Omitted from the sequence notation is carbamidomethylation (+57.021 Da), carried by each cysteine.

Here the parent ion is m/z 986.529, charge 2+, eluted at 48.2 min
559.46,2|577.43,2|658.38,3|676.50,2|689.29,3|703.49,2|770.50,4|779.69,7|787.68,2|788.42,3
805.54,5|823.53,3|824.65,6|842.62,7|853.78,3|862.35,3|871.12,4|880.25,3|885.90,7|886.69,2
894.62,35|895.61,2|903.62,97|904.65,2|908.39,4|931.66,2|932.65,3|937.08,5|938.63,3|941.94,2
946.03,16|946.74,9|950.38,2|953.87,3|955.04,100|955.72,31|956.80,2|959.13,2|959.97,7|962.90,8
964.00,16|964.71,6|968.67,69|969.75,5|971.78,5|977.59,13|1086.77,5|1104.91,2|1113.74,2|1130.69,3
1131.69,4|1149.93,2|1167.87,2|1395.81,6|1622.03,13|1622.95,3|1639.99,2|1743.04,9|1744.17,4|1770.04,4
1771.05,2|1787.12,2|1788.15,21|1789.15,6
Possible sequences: {"VGGSNYQVPVEVR[Label:13C(6)15N(4)]PER[Label:13C(6)15N(4)]R[Label:13C(6)15N(4)]": 0.99}
Chemical formula: C65[13C]18H136N16[15N]12O26; Theoretical neutral mass: 1971.0429 Da; Matched intensity: 24%; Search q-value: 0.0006; Neutral mass: 1971.043 Da
Marked peaks:
559.46  y(4)-H2O
577.43  y(4)
779.69  y(12) 2+
787.68  b(8)-H2O
788.42  b(8)-NH3
805.54  b(8)
824.65  y(6)-H2O
842.62  y(6)
880.25  y(14) 2+
894.62  b(16) 2+
971.78  y(7)
977.59  p-H2O 2+
1113.74  b(11)-NH3
1130.69  b(11)
1149.93  y(9)-H2O
1167.87  y(9)
1395.81  b(13)
1622.03  b(15)
1622.95  b(15) isotope
1770.04  b(16)-H2O
1788.15  b(16)
1789.15  b(16) isotope

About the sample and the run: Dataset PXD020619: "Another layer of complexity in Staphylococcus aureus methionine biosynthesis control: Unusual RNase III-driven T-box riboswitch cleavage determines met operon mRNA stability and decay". organism=Staphylococcus aureus subsp. aureus str. Newman. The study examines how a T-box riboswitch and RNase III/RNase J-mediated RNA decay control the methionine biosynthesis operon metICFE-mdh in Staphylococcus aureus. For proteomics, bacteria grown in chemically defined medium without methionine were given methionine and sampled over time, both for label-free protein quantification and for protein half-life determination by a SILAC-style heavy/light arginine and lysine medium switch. The enzyme used for digestion was trypsin. Fragmentation technique: CID. Fragment masses are of low resolution, good to about 0.5 m/z.